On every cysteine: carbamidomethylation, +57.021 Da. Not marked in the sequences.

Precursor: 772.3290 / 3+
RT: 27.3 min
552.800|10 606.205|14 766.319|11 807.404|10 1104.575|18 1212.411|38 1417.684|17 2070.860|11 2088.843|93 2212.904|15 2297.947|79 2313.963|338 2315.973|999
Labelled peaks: 552.800 y10 2+, 766.319 precursor-H2O 3+, 807.404 y7, 1104.575 y10, 1417.684 y13, 2070.860 y19-NH3
Assignment: NLSGESEQPTDPSLTESLTEK, carrying an iron(III) ion in place of three protons (+52.911 Da) at an undetermined site (40%); or none of these (60%)

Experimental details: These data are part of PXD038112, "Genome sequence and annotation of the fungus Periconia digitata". Sampled organism(s): Periconia digitata. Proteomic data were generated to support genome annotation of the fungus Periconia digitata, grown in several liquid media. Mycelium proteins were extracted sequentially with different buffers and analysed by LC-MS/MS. Sample conditions: strain: Y3 (CNCM I-4278); material: mycelium. Protein cleavage by trypsin. Measurements were performed with timsTOF Pro as the instrument.